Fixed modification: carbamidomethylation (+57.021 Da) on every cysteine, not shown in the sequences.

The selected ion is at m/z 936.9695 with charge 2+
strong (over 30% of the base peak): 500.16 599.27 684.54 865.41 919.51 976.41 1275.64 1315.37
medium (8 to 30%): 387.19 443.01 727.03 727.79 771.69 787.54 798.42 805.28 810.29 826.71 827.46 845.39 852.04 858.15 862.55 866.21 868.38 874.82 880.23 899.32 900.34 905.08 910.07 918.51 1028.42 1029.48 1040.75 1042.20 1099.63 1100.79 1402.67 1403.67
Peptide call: GNVSISSEADDNPSLVLR
Chance of being right: 90%
Modifications: none
Chemical formula: C77H129N23O31
Monoisotopic mass: 1871.9225 Da
Share of listed intensity explained: 26%
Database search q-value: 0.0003
Organism: Ceratopteris richardii
Measured neutral mass: 1871.924 Da
Order not fixed by the main ion series: G1-I5, S7-E8, P13-S14, V16-R18
Peak annotations: 387.19 y3, 500.16 y4, 684.54 y6, 798.42 y7, 1028.42 y9, 1099.63 y10, 1315.37 y12, 1402.67 y13, 845.39 b9, 1100.79 y10 13C, 1403.67 y13 13C

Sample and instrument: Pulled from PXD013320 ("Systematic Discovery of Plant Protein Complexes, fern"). The biological source of the sample is Ceratopteris richardii. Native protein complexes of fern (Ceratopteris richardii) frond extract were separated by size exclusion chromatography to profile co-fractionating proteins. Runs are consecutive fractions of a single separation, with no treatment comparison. The proteins had been digested by trypsin. Source instrument: Orbitrap Fusion. Fragment m/z values are accurate only to about 0.5.